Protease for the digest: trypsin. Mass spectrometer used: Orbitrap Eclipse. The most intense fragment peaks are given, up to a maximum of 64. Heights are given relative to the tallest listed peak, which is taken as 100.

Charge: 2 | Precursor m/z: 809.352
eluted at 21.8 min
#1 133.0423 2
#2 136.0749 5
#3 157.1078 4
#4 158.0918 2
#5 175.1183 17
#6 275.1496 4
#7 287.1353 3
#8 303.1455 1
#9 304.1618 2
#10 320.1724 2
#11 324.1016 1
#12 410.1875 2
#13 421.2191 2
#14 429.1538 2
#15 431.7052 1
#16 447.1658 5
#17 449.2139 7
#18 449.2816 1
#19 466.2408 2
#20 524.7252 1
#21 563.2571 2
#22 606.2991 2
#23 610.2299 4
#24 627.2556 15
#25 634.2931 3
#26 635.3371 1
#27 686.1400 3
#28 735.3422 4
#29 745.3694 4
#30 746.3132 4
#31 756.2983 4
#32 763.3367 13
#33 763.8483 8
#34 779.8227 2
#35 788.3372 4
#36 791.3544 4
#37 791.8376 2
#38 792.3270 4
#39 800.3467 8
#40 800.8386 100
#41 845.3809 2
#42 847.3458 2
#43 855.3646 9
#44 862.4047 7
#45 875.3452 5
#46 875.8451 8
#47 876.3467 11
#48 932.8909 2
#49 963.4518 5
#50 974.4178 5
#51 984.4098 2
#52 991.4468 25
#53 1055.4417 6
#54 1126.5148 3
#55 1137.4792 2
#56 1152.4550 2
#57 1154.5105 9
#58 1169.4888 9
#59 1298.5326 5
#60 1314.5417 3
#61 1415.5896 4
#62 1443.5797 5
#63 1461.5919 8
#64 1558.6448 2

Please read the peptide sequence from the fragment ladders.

Neutral precursor mass: 1616.689 Da, from m/z 809.352 at charge 2+.

y-ion series, C-terminus onward, starting at 19.018 (water plus a proton):
y1 175.1183: +156.1005 = R
y2 304.1618: +129.0435 = E
y4 627.2556: +323.0938 = a gap, perhaps C(+57.02) + Y
y5 756.2983: +129.0427 = E
y6 855.3646: +99.0663 = V
y7 984.4098: +129.0452 = E
y8 1055.4417: +71.0319 = A
y9 1169.4888: +114.0471 = N
y10 1298.5326: +129.0438 = E
y11 1461.5919: +163.0593 = Y
From the final y ion to the whole peptide (MH+): 156.10 = R

The b ladder begins at 1.007 (a proton) and is read from the N-terminus:
b2 320.1724: +319.1651 = a gap, perhaps R + Y
b3 449.2139: +129.0415 = E
b4 563.2571: +114.0432 = N
b5 634.2931: +71.0360 = A
b6 763.3367: +129.0436 = E
b7 862.4047: +99.0680 = V
b8 991.4468: +129.0421 = E
b9 1154.5105: +163.0637 = Y
b10 1314.5417: +160.0312 = C(+57.02)
b11 1443.5797: +129.0380 = E
From the last b ion to the whole peptide (MH+ - H2O): 156.11 = R

The sequence assigned to this spectrum is RYENAEVEYC[Carbamidomethyl]ER, and its computed mass is 1616.689 Da.

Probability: 99%
Fragment annotation:
| m/z | ion |
|---|---|
| 133.0423 | Imm-C(cam) |
| 136.0749 | Imm-Y |
| 157.1078 | y1-H2O |
| 158.0918 | y1-NH3 |
| 175.1183 | y1 |
| 287.1353 | y2-NH3 |
| 303.1455 | b2-NH3 |
| 304.1618 | y2 |
| 320.1724 | b2 |
| 324.1016 | int. YC[Carbamidomethyl] |
| 421.2191 | a3 |
| 431.7052 | b7^2+ |
| 447.1658 | y3-NH3 |
| 449.2139 | b3 |
| 563.2571 | b4 |
| 606.2991 | a5 |
| 610.2299 | y4-NH3 |
| 627.2556 | y4 |
| 634.2931 | b5 |
| 735.3422 | a6 |
| 746.3132 | b6-NH3 |
| 756.2983 | y5 |
| 763.3367 | b6 |
| 800.3467 | parent-H2O^2+ |
| 800.8386 | parent-NH3^2+ |
| 845.3809 | b7-NH3 |
| 855.3646 | y6 |
| 862.4047 | b7 |
| 963.4518 | a8 |
| 974.4178 | b8-NH3 |
| 984.4098 | y7 |
| 991.4468 | b8 |
| 1055.4417 | y8 |
| 1126.5148 | a9 |
| 1137.4792 | b9-NH3 |
| 1152.4550 | y9-NH3 |
| 1154.5105 | b9 |
| 1169.4888 | y9 |
| 1298.5326 | y10 |
| 1314.5417 | b10 |
| 1415.5896 | a11 |
| 1443.5797 | b11 |
| 1461.5919 | y11 |